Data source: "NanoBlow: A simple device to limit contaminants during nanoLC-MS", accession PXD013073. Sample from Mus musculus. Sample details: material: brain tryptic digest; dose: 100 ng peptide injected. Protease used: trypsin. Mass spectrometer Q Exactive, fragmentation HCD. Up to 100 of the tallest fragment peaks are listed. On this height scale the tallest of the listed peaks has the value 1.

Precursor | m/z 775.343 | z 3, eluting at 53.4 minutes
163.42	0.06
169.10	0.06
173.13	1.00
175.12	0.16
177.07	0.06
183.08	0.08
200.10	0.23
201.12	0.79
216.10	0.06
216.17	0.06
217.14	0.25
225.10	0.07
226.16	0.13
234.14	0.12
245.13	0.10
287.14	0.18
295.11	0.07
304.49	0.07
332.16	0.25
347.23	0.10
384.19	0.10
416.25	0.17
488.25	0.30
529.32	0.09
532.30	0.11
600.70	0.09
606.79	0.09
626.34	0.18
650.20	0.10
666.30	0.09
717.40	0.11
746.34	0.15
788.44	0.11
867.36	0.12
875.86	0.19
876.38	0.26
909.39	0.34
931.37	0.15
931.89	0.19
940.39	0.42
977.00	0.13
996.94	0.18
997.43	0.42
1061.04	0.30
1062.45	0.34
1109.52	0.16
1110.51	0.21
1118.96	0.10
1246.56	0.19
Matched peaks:
* 173.13 = a2
* 201.12 = b2
* 940.39 = y15^2+
* 909.39 = y7
* 1062.45 = y17^2+
* 488.25 = y4
* 217.14 = int(LM-CO)
* 332.16 = b3
* 931.89 = y15-NH3^2+
* 1246.56 = y10
* 875.86 = y14^2+
* 996.94 = y16^2+
* 1109.52 = y9
* 175.12 = y1
* 931.37 = y15-H2O^2+
* 746.34 = y6
* 867.36 = y14-NH3^2+
* 384.19 = y3-NH3
* 245.13 = int(LM)
* 225.10 = int(HS)
Candidate peptides:
- SLMLENTEC(cam)HSIYEESPER 0.99
Modifications: carbamidomethylation on C9
Molecular formula: C96H150N26O37S2
Order not shown by the fragments: S1-L2, N6-C9, S11-I12, S16-E18